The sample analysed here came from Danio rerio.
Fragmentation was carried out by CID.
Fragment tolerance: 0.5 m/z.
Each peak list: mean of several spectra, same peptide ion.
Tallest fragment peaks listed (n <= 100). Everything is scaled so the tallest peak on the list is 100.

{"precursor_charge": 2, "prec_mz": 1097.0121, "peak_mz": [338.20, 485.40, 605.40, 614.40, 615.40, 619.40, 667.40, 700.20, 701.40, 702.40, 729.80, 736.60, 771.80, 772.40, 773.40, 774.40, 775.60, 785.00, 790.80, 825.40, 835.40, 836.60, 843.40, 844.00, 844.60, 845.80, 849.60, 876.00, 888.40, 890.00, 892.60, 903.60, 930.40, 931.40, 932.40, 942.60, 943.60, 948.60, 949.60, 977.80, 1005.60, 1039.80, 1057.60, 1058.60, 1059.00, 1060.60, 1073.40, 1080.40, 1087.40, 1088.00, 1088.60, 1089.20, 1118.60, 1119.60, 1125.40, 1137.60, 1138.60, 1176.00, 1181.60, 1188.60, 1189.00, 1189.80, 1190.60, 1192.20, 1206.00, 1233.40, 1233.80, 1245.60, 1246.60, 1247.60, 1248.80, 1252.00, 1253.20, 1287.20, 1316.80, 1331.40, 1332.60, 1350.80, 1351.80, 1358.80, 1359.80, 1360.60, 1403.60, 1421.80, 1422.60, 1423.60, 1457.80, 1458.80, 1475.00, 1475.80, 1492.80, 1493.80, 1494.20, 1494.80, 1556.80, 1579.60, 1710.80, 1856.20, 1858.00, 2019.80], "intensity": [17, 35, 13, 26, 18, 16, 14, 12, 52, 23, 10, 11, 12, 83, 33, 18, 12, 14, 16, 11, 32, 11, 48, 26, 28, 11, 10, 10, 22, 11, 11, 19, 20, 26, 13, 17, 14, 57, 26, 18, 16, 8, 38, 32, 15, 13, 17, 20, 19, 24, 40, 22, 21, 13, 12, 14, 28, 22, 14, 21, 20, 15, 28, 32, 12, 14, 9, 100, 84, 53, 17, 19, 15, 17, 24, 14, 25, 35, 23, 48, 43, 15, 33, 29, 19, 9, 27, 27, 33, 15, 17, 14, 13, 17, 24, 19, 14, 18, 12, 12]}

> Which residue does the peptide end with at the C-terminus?
Arginine (R).

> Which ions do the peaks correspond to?
338.20 (y2 +YR) | 485.40 (y3 +F) | 614.40 (y4 +E) | 701.40 (y5 +S) | 772.40 (y6 +A) | 843.40 (y7 +A) | 942.60 (y8 +V) | 1057.60 (y9 +D) | 1188.60 (y10 +M) | 1245.60 (y11 +G) | 1358.80 (y12 +I) | 1457.80 (y13 +V) | 1556.80 (y14 +V) | 736.60 (b7) | 835.40 (b8 +V) | 948.60 (b9 +I) | 1005.60 (b10 +G) | 1350.80 (b13 +MDV) | 1421.80 (b14 +A) | 1492.80 (b15 +A) | 825.40 (y7-H2O) | 1039.80 (y9-H2O) | 619.40 (b6-H2O) | 930.40 (b9-H2O) | 1118.60 (b11-H2O) | 1332.60 (b13-H2O) | 1403.60 (b14-H2O) | 1088.00 (prec-H2O++) | 702.40 (y5 13C) | 773.40 (y6 13C) | 836.60 (b8 13C) | 949.60 (b9 13C) | 1058.60 (y9 13C) | 1119.60 (b11-H2O 13C) | 1246.60 (y11 13C) | 1351.80 (b13 13C) | 1359.80 (y12 13C) | 1458.80 (y13 13C) | 1493.80 (b15 13C)

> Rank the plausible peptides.
AGYTDEVVIGMDVAASEFYR, 99%